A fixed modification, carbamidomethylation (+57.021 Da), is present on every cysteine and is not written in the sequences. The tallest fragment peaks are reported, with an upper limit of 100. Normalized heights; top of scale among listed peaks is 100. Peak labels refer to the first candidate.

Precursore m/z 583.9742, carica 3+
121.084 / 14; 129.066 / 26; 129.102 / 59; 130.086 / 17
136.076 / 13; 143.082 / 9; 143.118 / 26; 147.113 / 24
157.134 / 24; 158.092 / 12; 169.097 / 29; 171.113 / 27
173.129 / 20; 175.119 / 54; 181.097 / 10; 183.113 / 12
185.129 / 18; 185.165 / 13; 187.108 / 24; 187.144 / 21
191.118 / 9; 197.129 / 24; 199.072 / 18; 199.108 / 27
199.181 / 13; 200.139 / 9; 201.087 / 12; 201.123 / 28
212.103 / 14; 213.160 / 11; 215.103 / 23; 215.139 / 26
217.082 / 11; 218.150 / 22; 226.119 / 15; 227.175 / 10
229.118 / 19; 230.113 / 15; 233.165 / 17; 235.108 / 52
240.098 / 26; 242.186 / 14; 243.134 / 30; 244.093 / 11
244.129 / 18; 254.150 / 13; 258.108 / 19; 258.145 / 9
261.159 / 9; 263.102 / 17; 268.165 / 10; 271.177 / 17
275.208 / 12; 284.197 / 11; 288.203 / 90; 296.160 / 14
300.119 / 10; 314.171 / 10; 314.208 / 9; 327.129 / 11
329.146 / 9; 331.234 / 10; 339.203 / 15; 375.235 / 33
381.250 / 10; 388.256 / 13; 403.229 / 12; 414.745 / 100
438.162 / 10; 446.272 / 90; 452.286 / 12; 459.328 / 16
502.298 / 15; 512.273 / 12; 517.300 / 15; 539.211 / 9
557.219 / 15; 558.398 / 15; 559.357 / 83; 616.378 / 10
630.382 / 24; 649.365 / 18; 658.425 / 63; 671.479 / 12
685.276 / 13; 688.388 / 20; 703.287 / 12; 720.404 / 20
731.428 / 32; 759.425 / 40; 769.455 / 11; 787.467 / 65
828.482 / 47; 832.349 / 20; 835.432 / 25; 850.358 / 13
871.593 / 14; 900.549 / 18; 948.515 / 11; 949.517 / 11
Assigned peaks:
175.119	y1 +R
288.203	y2 +L
375.235	y3 +S
446.272	y4 +A
559.357	y5 +L
658.425	y6 +V
787.467	y7 +E
900.549	y8 +L
258.108	b2 +EQ
703.287	b6
850.358	b7 +F
158.092	y1-NH3
271.177	y2-NH3
769.455	y7-H2O
240.098	b2-H2O
327.129	b3-H2O
557.219	b5-H2O
685.276	b6-H2O
832.349	b7-H2O
230.113	a2
284.197	int VLA
Peptide call: EQSETQFLEVLASLR
Reliability: 99%
Other possibilities: none
Modified residues: none | Molecular formula: C76H124N20O27 | Mass error: +3.6 ppm | Share of listed intensity explained: 32% | Backbone bonds with an ion: 10 of 14 | Protein match: Zn-dependent peptidase (VSAL_I2979, B6EGU7) | Location: 345-359 | Protein's organism: Aliivibrio salmonicida | Precursor neutral mass: 1748.901 Da
Probably co-isolated: AATILAEQLDAFVDLR/3 at m/z 582.65, with b2 143.082, b3 244.129, y3 403.229, y4 502.298, y5 649.365, y6 720.404, y7 835.432, y8 948.515

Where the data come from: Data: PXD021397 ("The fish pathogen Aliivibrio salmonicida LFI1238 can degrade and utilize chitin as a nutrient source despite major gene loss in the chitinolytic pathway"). The sample comes from Aliivibrio salmonicida LFI1238. Sample details: strain: LFI1238; medium: minimal medium with 1% beta-chitin as sole carbon source; time: mid-exponential phase. Protease used: trypsin. Spectra were recorded on Q Exactive using HCD fragmentation.